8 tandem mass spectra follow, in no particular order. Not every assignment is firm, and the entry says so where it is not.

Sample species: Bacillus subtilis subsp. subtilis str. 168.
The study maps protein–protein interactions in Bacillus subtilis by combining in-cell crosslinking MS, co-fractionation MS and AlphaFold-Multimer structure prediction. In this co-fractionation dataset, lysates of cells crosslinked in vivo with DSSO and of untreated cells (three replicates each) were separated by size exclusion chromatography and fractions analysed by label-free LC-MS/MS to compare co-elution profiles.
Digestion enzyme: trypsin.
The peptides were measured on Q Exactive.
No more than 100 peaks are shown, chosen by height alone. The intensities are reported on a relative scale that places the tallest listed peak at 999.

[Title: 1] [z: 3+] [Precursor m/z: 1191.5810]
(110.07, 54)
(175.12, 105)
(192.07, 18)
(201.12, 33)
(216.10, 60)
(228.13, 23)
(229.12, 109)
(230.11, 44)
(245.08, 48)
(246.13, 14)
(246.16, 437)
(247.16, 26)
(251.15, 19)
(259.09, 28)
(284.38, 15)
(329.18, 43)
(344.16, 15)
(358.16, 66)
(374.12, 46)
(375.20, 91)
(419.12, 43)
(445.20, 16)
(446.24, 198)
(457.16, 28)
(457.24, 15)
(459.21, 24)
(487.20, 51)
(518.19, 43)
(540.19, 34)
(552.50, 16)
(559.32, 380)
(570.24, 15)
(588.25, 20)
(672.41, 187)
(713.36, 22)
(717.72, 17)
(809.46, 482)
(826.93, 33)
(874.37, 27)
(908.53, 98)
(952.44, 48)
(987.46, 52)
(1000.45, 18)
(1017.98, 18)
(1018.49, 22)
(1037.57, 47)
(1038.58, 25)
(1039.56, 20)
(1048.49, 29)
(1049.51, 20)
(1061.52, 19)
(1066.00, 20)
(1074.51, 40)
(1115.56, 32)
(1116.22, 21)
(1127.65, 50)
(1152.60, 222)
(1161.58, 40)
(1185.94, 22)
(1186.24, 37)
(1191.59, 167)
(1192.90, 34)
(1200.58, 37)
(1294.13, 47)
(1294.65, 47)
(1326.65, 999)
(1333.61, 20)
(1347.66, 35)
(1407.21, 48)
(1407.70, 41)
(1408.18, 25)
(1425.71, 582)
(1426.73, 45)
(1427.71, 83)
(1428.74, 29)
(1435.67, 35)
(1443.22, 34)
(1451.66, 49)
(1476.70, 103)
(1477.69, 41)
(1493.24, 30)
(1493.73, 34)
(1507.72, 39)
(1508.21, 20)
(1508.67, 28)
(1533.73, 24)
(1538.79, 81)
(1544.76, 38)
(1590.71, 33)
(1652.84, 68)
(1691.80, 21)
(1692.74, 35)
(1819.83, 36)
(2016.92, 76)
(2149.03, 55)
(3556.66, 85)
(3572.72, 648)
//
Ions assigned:
y1 +R: 175.12
y2 +A: 246.16
y3 +E: 375.20
y4 +A: 446.24
y5 +L: 559.32
y6 +I: 672.41
y7 +H: 809.46
y8 +V: 908.53
y9 +E: 1037.57
y10 +D: 1152.60
y11 +C[+71.0371]: 1326.65
y12 +V: 1425.71
y12 2+: 713.36
y13 +I: 1538.79
y14 +N: 1652.84
y14 2+: 826.93
y25 2+: 1407.21
y27 2+ +TA: 1493.24
b2 +ID: 229.12
b3 +E: 358.16
b4 +E: 487.20
b5 +T: 588.25
b8 +TAN: 874.37
b9 +I: 987.46
b11 +GR: 1200.58
b12 +F: 1347.66
b13 +E: 1476.70
b14 +G: 1533.73
b15 +G: 1590.71
b16 +T: 1691.80
b17 +Q: 1819.83
b19 2+ +TN: 1017.98
b20 2+ +I: 1074.51
b27 2+: 1507.72
b5-H2O: 570.24
b18-NH3 2+: 952.44
b19-H2O: 2016.92
b20-NH3 2+: 1066.00
a2: 201.12
a4: 459.21
precursor: 3572.72
TN internal: 216.10
NI internal: 228.13
TQ internal: 230.11
DE internal: 245.08
HI internal: 251.15
EE internal: 259.09
TNI internal: 329.18
QTN internal: 344.16
DEE internal: 374.12
C[+71.0371]DE internal: 419.12
TQTN internal: 445.20
VC[+71.0371]DE internal: 518.19
immonium H: 110.07
y2 isotope: 247.16
y12 isotope: 1426.73
y27 2+ isotope: 1493.73
Putative peptide: IDEETTANIGRFEGGTQTNIVC[+71.0371]DEVHILAEAR
ID confidence: very likely
Source protein: Uncharacterized protein YqjE (yqjE, P54542)

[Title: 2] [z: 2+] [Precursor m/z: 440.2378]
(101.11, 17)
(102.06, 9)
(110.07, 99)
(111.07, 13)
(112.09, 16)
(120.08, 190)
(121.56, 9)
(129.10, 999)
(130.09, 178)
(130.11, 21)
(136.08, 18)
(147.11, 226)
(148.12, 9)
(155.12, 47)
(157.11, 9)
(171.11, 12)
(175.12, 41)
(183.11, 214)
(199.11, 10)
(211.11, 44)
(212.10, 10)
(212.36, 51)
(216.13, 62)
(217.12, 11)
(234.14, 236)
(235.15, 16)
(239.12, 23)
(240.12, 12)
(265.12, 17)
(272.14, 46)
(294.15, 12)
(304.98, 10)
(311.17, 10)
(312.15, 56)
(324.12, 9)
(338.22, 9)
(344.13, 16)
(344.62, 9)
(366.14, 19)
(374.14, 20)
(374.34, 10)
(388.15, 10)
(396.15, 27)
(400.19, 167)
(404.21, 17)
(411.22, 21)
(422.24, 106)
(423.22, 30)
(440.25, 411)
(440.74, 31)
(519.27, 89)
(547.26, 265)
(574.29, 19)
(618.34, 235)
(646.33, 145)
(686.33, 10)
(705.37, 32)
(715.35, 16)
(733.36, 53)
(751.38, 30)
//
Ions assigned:
y1 +K: 147.11
y2 +S: 234.14
b2 +RD: 272.14
b3 +Q: 400.19
b4 +F: 547.26
b5 +V: 646.33
b6 +S: 733.36
y1-H2O: 129.10
y1-NH3: 130.09
y2-H2O: 216.13
y2-NH3: 217.12
b6-H2O: 715.35
a4: 519.27
a5: 618.34
a6: 705.37
immonium K: 101.11
immonium R-NH3: 112.09
immonium F: 120.08
y1-H2O isotope: 130.11
y1 isotope: 148.12
y2 isotope: 235.15
Putative peptide: RDQFVSK
ID confidence: near certain
Formula: C38H62N12O12; Mass error: +0.0 ppm; Intensity explained: 66%; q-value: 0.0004; Source protein: Probable 4-aminobutyrate aminotransferase (gabT, P94427)

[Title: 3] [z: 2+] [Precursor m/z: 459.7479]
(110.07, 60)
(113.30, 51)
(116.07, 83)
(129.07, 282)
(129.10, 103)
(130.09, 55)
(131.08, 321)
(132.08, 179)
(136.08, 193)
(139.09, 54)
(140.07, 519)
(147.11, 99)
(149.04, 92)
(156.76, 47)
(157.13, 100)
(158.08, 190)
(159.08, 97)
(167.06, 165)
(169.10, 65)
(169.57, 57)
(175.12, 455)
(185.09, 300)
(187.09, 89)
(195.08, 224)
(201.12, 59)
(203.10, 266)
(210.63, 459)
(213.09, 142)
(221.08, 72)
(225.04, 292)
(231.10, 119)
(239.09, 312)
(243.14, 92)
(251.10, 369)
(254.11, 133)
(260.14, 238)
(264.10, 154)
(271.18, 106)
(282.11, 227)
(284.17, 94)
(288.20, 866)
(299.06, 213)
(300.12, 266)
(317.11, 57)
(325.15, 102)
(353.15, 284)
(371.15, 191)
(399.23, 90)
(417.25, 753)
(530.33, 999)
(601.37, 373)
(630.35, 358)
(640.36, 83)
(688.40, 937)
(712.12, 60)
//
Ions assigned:
y1 +R: 175.12
y2 +I: 288.20
y3 +E: 417.25
y4 +L: 530.33
y5 +A: 601.37
y6 +S: 688.40
b2 +ET: 231.10
y2-NH3: 271.18
y3-H2O: 399.23
b2-H2O: 213.09
b3-H2O: 300.12
b4-H2O: 371.15
a2: 203.10
SA-CO internal: 131.08
SA internal: 159.08
LE internal: 243.14
Putative peptide: ETSALEIR
ID confidence: near certain
Formula: C38H67N11O15; Mass error: -0.6 ppm; Intensity explained: 48%; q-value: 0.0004; Source protein: tRNA hydroxylation protein P1 (trhP1, O32034)

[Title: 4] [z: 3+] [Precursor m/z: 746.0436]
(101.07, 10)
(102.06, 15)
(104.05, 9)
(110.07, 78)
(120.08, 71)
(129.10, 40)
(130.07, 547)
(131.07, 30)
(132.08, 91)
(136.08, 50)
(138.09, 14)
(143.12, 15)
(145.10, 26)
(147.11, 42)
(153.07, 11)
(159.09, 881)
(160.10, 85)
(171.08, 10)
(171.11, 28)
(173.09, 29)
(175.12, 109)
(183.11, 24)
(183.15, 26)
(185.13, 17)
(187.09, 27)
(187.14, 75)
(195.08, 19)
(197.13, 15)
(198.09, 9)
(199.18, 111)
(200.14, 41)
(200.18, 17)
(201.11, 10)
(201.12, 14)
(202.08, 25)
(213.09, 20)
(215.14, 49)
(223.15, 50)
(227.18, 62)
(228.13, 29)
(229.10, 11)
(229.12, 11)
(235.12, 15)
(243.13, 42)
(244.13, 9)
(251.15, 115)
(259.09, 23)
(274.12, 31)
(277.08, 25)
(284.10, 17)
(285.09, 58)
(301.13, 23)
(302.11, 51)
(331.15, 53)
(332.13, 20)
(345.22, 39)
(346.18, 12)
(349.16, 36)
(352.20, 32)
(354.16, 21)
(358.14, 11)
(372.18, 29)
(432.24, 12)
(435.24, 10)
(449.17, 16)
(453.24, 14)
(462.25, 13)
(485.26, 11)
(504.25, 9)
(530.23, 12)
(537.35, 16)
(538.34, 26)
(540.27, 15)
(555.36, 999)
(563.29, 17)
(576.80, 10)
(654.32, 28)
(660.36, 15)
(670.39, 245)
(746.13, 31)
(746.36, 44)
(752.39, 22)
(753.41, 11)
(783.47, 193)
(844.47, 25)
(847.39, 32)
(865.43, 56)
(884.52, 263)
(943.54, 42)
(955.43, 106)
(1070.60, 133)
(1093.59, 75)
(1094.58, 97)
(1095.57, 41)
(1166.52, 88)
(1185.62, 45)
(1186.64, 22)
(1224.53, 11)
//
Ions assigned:
y1 +R: 175.12
y3 +GL: 345.22
y5 +PI: 555.36
y6 +D: 670.39
y7 +I: 783.47
y8 +T: 884.52
y9 +W: 1070.60
y10 +D: 1185.62
b3 +NPH: 349.16
b4 +L: 462.25
b5 +T: 563.29
b8 +TSN: 865.43
b10 +WD: 1166.52
y5-NH3: 538.34
b2-NH3: 195.08
b3-H2O: 331.15
b8-H2O: 847.39
IG-CO internal: 143.12
IG internal: 171.11
LT-CO internal: 187.14
LT-H2O internal: 197.13
ID-CO internal: 201.12
SN internal: 202.08
DP internal: 213.09
LT internal: 215.14
HL-CO internal: 223.15
ID internal: 229.12
PH internal: 235.12
HL internal: 251.15
NW internal: 301.13
HLT internal: 352.20
immonium H: 110.07
immonium W: 159.09
immonium W isotope: 160.10
Putative peptide: NPHLTTSNWDWTIDPIGLR
ID confidence: near certain
Formula: C101H150N28O30; Mass error: +0.8 ppm; Intensity explained: 62%; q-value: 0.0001; Source protein: Aryl-phospho-beta-D-glucosidase BglC (bglC, P42403)

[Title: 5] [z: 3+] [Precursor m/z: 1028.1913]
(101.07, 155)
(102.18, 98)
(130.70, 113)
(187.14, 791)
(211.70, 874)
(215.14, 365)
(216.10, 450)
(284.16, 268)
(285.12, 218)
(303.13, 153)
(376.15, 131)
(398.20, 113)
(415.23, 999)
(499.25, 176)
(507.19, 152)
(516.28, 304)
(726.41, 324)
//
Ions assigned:
y4: 415.23
y5 +T: 516.28
y7 +PL: 726.41
b2 +TL: 215.14
y4-NH3: 398.20
b3-H2O: 284.16
b5-H2O: 499.25
a2: 187.14
SQ internal: 216.10
SQS-H2O internal: 285.12
SQS internal: 303.13
PDY internal: 376.15
PDYM internal: 507.19
immonium Q: 101.07
Putative peptide: TLSQSLPDYMVPAHLIQM(+15.99)DSLPLTPNGK
ID confidence: toss-up
Not ruled out: TLSQSLPDYM(+15.99)VPAHLIQMDSLPLTPNGK, long shot

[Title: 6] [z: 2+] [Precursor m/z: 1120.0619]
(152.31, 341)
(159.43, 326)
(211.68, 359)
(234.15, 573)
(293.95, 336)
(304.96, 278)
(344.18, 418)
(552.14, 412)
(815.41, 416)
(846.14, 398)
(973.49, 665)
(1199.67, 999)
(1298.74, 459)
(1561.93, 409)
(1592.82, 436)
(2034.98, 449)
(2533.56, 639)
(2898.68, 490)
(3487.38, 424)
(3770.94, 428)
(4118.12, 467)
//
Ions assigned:
y2 +SK: 234.15
y9: 973.49
y11 +LL: 1199.67
y12 +V: 1298.74
y14 +YM: 1592.82
Putative peptide: ETDSTLYMVLLASYSAFLSK
ID confidence: very likely
Formula: C102H159N21O33S; Mass error: -1.7 ppm; Intensity explained: 32%; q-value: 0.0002; Source protein: Surfactin synthase subunit 1 (srfAA, P27206)

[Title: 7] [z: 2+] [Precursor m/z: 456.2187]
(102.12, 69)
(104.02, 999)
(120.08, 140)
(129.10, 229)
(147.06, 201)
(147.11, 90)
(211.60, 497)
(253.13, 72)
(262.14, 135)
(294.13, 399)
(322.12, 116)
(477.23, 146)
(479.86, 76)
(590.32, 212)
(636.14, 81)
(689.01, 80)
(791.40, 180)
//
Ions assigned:
y1 +K: 147.11
y2 +D: 262.14
y5 +GGT: 477.23
y6 +I: 590.32
b2 +C[+71.0371]F: 322.12
y1-H2O: 129.10
a1: 147.06
a2: 294.13
immonium F: 120.08
Putative peptide: C[+71.0371]FIGGTDK
ID confidence: very likely
Source protein: DEAD-box ATP-dependent RNA helicase CshB (cshB, P54475)

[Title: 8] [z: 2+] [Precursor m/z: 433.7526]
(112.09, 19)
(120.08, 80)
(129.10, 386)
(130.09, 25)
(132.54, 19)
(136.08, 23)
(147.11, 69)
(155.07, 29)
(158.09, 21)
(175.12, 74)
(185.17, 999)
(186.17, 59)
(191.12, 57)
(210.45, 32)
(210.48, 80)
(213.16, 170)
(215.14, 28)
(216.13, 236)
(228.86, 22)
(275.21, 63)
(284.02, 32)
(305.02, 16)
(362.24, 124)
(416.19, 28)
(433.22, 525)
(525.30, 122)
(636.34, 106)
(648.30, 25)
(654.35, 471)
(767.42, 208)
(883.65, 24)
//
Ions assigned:
y1 +K: 147.11
y2 +K: 275.21
y3 +S: 362.24
y4 +Y: 525.30
y5 +E: 654.35
y6 +I: 767.42
b2 +VI: 213.16
y1-H2O: 129.10
y1-NH3: 130.09
y5-H2O: 636.34
a2: 185.17
SK internal: 216.13
immonium Y: 136.08
a2 isotope: 186.17
Putative peptide: VIEYSKK
ID confidence: near certain
Formula: C40H67N9O12; Mass error: -0.3 ppm; Intensity explained: 73%; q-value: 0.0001; Source protein: Polyamine aminopropyltransferase (speE, P70998)